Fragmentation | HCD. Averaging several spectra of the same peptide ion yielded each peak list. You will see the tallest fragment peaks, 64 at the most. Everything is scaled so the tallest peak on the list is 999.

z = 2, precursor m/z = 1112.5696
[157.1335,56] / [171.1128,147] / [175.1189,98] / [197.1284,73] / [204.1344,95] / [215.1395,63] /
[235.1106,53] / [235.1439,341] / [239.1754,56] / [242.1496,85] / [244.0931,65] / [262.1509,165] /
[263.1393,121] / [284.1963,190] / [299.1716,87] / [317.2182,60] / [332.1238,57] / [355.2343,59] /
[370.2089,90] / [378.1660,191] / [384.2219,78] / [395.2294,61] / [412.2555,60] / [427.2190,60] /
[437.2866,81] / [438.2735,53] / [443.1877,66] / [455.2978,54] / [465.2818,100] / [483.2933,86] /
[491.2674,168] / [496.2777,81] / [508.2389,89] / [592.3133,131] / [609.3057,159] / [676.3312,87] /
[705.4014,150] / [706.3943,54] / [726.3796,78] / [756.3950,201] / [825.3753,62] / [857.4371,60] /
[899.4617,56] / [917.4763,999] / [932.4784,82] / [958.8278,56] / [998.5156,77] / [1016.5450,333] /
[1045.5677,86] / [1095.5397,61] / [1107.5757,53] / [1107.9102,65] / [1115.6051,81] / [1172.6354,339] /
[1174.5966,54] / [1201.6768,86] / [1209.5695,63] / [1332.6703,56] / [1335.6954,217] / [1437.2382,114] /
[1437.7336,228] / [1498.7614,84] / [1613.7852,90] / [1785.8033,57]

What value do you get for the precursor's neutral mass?
From (m/z − 1.00728) × 2 we get 2223.125 Da.

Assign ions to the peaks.
917.48 -> y8+, 1172.64 -> y11+, 1016.55 -> y9+, 1335.70 -> y12+, 284.20 -> b3+, 491.27 -> y4+, 705.40 -> y6+, 171.11 -> b2+, 592.31 -> y5+, 465.28 -> b6-H2O+, 204.13 -> y2+, 1613.79 -> y14+, 483.29 -> b6+, 242.15 -> int LAG, 1498.76 -> y13+, 1115.61 -> y10+, 726.38 -> b8+, 197.13 -> int VP, 244.09 -> int QD, 215.14 -> int LT, 427.22 -> int PDLT, 412.26 -> b5+, 317.22 -> y3+, 355.23 -> b4+, 899.46 -> y8-H2O+, 455.30 -> a6+, 706.39 -> y6+ 13C

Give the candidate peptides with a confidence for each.
VALAGAQDYYGVVPDLTC[Propionamide]LGK
Certainty: 0.99

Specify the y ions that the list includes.
y2, y3, y4, y5, y6, y8, y9, y10, y11, y12, y13 and y14.

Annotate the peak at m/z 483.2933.
Ion b6+ is the peak at m/z 483.2933: the first 6 residues (VALAGA), charge 1+.

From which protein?
Glutamate-1-semialdehyde 2,1-aminomutase (hemL, P23893), residues 245 to 265.